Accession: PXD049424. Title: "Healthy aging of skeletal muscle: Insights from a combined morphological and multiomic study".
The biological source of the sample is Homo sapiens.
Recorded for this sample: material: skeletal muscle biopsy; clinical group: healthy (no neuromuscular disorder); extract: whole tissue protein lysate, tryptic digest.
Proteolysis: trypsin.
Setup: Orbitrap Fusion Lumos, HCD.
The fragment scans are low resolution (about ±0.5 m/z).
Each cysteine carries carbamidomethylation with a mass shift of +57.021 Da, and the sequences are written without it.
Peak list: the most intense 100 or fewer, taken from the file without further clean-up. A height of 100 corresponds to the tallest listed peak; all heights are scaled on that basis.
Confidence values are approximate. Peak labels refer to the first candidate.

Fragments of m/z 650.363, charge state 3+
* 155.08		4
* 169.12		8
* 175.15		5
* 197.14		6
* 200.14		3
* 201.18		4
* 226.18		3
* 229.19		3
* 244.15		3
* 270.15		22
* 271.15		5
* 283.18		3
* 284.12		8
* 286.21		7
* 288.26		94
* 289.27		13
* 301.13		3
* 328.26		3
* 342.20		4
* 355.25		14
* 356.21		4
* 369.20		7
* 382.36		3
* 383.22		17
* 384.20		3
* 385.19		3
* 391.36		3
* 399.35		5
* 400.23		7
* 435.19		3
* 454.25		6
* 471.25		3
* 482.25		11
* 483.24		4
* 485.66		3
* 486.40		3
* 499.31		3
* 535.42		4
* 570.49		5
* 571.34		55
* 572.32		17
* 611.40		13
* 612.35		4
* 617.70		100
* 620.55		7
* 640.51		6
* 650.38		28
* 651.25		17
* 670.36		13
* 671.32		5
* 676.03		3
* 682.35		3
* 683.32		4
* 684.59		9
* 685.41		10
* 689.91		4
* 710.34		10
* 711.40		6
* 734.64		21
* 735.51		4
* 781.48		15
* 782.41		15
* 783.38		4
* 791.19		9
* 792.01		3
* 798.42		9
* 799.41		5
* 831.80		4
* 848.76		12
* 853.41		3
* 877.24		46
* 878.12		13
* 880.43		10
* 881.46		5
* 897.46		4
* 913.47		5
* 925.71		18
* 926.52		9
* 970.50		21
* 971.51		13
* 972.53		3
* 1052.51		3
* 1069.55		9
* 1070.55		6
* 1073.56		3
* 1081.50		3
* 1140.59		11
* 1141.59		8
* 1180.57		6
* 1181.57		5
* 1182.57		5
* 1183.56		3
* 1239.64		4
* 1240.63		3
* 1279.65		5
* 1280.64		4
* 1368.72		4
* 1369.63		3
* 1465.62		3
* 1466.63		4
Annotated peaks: y1+ +R (175.15); y2+ +I (288.26); y5+ +PAD (571.34); y6+ +V (670.36); y7+ +K (798.42); y8+ +D (913.47); y9+ +G (970.50); y10+ +V (1069.55); y10++ (535.42); y11+ +A (1140.59); y12+ +V (1239.64); y12++ (620.55); y13+ +E (1368.72); y14++ +V (734.64); y15++ +I (791.19); y16++ +D (848.76); y17++ +G (877.24); y18++ +P (925.71); y18+++ (617.70); b2+ +VP (197.14); b4+ +GD (369.20); b5+ +I (482.25); b7+ +VE (710.34); b9+ +VA (880.43); b13+ (1279.65); b13++ (640.51); b14++ +V (689.91); y2-H2O+ (270.15); y3-H2O+ (385.19); y7-NH3+ (781.48); a2+ (169.12); a3+ (226.18); a5+ (454.25); y12-H2O++ or y18-H2O+++ (611.40); b5+ isotope (483.24); y5+ isotope (572.32); y6+ isotope (671.32); b7+ isotope (711.40); y7+ isotope (799.41); b9+ isotope (881.46); y9+ isotope (971.51); y10+ isotope (1070.55); y11+ isotope (1141.59); y12+ isotope (1240.63); b13+ isotope (1280.64); y13+ isotope (1369.63)
Sequences that fit:
1) VPGDIVEVAVGDKVPADIR	low, 50%
2) VPGDIVEVAVGDKVPADLR	low, 50%
These differ only by I and L, which have the same mass.
Precursor neutral mass: 1948.067 Da